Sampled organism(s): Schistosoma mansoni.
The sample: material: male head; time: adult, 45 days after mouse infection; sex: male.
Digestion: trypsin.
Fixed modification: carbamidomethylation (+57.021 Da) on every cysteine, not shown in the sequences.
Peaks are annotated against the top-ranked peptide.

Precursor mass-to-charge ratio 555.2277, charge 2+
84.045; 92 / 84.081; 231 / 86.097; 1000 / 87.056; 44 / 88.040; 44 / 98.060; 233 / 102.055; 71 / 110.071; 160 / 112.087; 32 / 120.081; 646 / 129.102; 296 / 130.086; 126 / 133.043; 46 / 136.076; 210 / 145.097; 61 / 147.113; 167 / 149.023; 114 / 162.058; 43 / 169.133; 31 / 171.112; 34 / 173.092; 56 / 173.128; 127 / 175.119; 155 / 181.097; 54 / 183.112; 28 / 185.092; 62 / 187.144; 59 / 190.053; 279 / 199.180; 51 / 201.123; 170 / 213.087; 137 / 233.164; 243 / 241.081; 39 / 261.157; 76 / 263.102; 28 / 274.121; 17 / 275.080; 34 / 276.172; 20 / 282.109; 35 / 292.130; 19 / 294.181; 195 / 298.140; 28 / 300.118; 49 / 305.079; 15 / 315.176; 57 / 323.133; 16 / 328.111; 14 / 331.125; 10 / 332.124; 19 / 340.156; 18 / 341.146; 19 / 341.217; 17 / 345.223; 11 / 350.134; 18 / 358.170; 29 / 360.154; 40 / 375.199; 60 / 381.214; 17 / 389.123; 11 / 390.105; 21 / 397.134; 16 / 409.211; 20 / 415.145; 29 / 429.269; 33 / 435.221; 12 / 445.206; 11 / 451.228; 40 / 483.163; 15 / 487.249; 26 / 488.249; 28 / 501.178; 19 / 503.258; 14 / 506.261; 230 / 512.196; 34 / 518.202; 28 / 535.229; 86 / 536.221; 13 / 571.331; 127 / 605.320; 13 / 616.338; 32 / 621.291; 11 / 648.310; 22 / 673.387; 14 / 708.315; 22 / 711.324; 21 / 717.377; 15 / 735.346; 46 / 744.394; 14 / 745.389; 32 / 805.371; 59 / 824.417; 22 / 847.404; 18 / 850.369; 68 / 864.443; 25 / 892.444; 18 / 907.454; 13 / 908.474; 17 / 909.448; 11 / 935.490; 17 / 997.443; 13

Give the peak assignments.
147.113 y1 +K
294.181 y2 +F
409.211 y3 +D
506.261 y4 +P
621.291 y5 +D
708.315 y6 +S
805.371 y7 +P
190.053 b1 +[Acetyl]-M[Oxidation]
305.079 b2 +D
129.102 y1-H2O
130.086 y1-NH3
276.172 y2-H2O
488.249 y4-H2O
241.081 b2-CH4SO
162.058 a1
282.109 internal DPS-H2O
300.118 internal DPS
328.111 internal DPD
360.154 internal PDF
415.145 internal DPSD
512.196 internal PSDPD
84.081 imm K-NH3
88.040 imm D
120.081 imm F

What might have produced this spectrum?
1) [Acetyl]-M[Oxidation]DPSDPDFK (prob. 0.99)
Probably mixed in: LFDSICNNK, charge 2, m/z 555.77; its peaks: b2 261.157, y3 375.199, y4 535.229, y5 648.310, y6 735.346, y7 850.369, y8 997.443